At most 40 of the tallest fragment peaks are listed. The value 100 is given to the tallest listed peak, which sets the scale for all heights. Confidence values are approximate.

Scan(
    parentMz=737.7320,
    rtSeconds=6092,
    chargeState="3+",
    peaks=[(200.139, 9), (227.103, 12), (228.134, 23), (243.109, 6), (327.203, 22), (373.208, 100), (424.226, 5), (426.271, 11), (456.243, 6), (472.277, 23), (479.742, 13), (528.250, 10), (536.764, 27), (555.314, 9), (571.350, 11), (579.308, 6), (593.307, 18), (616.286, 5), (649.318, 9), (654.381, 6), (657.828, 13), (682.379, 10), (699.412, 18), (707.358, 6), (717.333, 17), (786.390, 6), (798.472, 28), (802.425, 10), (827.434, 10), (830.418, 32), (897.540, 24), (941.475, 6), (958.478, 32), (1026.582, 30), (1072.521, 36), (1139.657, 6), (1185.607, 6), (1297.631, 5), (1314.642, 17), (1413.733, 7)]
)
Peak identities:
- y3, 373.21
- y4, 472.28
- y5, 571.35
- y7, 798.47
- y8, 897.54
- y9, 1026.58
- y10, 1139.66
- b6, 616.29
- b7, 717.33
- b8, 830.42
- b9, 958.48
- b9++, 479.74
- b10, 1072.52
- b10++, 536.76
- b11, 1185.61
- b11++, 593.31
- b12, 1314.64
- b12++, 657.83
- b13++, 707.36
- y6-NH3, 682.38
- b10-NH3++, 528.25
- b12-NH3, 1297.63
- b12-NH3++, 649.32
- a8, 802.43
- NL-CO internal, 200.14
- PE internal, 227.10
- NL internal, 228.13
- QN internal, 243.11
- VVQ internal, 327.20
- VVQV internal, 426.27
- NLEV internal, 456.24
Leading candidate: MGGDRVTIQNLEVVQVVPEK [confident, 99%]
Mods: none | Molecular formula: C95H163N27O31S | Backbone bonds with an ion: 11 of 19 | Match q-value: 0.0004 | Source protein: Large ribosomal subunit protein uL3 (rplC, Q04MN6) | Protein positions: 162-181 | Observed mass: 2210.174 Da | Residues whose order the peaks leave open: M1-V6, V14-Q15, P18-K20

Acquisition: The material is from Streptococcus pneumoniae D39. Proteins were proteolysed with trypsin. Acquisition instrument: Orbitrap Exploris 480.